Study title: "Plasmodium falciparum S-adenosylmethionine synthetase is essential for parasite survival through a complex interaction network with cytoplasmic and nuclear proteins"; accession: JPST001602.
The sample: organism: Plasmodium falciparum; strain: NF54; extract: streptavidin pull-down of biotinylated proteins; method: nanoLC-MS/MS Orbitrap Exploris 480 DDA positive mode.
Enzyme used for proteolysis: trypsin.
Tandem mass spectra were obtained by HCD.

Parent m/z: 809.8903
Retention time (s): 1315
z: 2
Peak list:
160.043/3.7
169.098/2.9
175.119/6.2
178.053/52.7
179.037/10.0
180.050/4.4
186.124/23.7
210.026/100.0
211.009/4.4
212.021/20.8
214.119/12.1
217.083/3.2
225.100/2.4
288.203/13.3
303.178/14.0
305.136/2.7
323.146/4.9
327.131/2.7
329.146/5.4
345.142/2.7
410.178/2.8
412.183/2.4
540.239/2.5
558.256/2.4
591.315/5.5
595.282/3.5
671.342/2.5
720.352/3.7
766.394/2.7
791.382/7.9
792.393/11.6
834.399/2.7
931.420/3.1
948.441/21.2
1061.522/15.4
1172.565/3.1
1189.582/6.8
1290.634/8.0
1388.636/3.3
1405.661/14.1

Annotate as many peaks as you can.
175.12: y1 | 288.20: y2 | 591.32: y5 | 720.35: y6 | 834.40: y7 | 948.44: y8 | 1061.52: y9 | 1189.58: y10 | 1290.63: y11 | 1405.66: y12 | 214.12: b2 | 329.15: b3 | 558.26: b5 | 671.34: b6 | 931.42: y8-17 | 1172.57: y10-17 | 1388.64: y12-17 | 412.18: b4-18 | 540.24: b5-18 | 186.12: a2 | 327.13: int DTQ-18 | 345.14: int DTQ

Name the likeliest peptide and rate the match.
1. NVDTQINNETSDLR (99%)

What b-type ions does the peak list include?
b2, b3, b5 and b6.

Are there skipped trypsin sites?
The peptide contains none.

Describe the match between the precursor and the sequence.
Theoretical m/z 809.8870; mass error +4.1 ppm.

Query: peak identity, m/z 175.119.
The peak at m/z 175.119 is assigned to y1, which represents the last residue (R), charge 1+.